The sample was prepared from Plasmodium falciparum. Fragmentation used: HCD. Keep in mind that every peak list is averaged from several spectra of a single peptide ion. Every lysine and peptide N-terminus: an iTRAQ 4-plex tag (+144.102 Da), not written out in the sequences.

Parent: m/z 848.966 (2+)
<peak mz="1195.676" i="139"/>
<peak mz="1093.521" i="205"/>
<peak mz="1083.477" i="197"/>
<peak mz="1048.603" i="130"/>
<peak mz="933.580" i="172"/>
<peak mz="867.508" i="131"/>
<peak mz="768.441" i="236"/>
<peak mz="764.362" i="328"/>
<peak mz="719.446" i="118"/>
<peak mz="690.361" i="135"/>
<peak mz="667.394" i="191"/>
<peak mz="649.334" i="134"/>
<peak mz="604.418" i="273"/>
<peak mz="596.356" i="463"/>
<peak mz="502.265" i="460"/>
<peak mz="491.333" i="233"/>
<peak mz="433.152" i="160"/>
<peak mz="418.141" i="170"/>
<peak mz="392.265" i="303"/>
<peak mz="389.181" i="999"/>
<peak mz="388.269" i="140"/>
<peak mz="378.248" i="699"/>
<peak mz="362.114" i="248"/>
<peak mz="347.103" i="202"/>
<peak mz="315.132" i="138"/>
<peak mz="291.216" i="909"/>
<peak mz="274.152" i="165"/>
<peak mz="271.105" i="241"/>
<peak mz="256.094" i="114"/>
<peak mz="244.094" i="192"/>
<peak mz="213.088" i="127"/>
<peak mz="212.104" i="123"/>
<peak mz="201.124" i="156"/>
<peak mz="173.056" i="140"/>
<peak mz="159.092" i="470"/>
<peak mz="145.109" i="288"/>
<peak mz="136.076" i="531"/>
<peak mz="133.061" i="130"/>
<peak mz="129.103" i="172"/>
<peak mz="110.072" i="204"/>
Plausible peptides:
- EDIFDTLDLISK [99%]
Calculated monoisotopic mass: 1695.9175 Da; Matched intensity: 51%
Ion assignments:
m/z 145.11: tag ion
m/z 201.12: int IS
m/z 274.15: b1
m/z 291.22: y1
m/z 378.25: y2
m/z 389.18: b2
m/z 491.33: y3
m/z 502.27: b3
m/z 604.42: y4
m/z 649.33: b4
m/z 719.45: y5
m/z 764.36: b5
m/z 933.58: y7
m/z 1048.60: y8
m/z 1093.52: b8
m/z 1195.68: y9